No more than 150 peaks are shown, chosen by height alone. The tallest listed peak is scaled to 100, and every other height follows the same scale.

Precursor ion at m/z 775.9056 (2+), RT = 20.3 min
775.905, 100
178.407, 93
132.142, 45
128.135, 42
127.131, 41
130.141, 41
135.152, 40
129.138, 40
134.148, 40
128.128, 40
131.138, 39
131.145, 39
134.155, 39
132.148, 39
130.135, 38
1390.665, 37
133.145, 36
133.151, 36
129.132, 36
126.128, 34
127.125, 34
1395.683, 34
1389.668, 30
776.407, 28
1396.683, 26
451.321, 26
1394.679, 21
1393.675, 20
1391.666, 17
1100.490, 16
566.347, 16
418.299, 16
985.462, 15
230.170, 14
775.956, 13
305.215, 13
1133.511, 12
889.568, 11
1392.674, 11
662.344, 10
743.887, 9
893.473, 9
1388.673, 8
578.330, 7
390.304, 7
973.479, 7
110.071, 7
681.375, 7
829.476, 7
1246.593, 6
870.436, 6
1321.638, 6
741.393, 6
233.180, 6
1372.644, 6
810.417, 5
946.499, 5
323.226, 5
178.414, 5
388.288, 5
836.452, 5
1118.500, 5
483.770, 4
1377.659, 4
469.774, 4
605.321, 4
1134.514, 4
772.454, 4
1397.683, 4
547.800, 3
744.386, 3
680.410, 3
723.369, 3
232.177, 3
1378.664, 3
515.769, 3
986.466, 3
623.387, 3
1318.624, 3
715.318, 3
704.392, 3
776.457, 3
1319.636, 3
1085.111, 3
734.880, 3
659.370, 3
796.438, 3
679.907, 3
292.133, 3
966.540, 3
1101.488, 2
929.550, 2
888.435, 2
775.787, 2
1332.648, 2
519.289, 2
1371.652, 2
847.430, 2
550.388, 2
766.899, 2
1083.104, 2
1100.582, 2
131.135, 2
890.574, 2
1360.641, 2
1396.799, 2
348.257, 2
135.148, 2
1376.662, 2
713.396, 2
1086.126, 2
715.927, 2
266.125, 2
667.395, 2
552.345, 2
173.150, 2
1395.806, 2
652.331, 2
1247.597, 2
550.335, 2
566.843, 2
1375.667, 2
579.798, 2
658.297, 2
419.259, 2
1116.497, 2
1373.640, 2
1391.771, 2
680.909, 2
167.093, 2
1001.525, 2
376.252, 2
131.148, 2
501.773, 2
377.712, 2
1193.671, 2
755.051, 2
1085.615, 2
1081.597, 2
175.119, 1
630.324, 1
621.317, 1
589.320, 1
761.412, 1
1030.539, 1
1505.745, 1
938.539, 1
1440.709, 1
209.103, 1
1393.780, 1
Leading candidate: (tmtpro)-LC(cam)YEDDK(tmtpro)
P(correct): 99%
PTMs: a TMTpro tag on the N-terminus, carbamidomethylation on C2 and a TMTpro tag on K7
Formula: C55[13C]14H109N11[15N]4O22S
Matched intensity: 62%
Backbone bonds with an ion: 6 of 6
Protein: Interleukin-13 receptor subunit alpha-1 (IL13RA1, P78552)
Protein positions: 319-325
Protein's organism: Homo sapiens
Neutral mass: 1549.797 Da
Residues the ladder does not order: none
What each peak is: 451.321: y1+, 566.347: y2+, 681.375: y3+, 810.417: y4+, 973.479: y5+, 1133.511: y6+, 418.299: b1+, 578.330: b2+, 741.393: b3+, 870.436: b4+, 985.462: b5+, 1100.490: b6+, 390.304: a1+, 550.335: a2+, 713.396: a3+, 766.899: prec-H2O++, 775.905: prec++, 305.215: whole tag, 126.128: reporter, 127.125: reporter, 127.131: reporter, 128.128: reporter, 128.135: reporter, 129.132: reporter, 129.138: reporter, 130.135: reporter, 130.141: reporter, 131.135: reporter, 131.138: reporter, 131.145: reporter, 131.148: reporter, 132.142: reporter, 132.148: reporter, 133.145: reporter, 133.151: reporter, 134.148: reporter, 134.155: reporter, 135.148: reporter, 135.152: reporter, 776.407: prec++ isotope, 986.466: b5+ isotope, 1101.488: b6+ isotope, 1134.514: y6+ isotope

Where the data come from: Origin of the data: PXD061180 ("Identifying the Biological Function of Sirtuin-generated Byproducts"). This one is from Homo sapiens. Experimental condition: strain: HCT116; material: cell lysate; extract: soluble fraction after 48-58 °C heat gradient; multiplexed treatments: water control, O-acetyl-ADP-ribose, ADP-ribose, nicotinamide, NAD, AMP (1 mM each). Cleavage enzyme: trypsin. Acquisition: HCD on Orbitrap Fusion Lumos.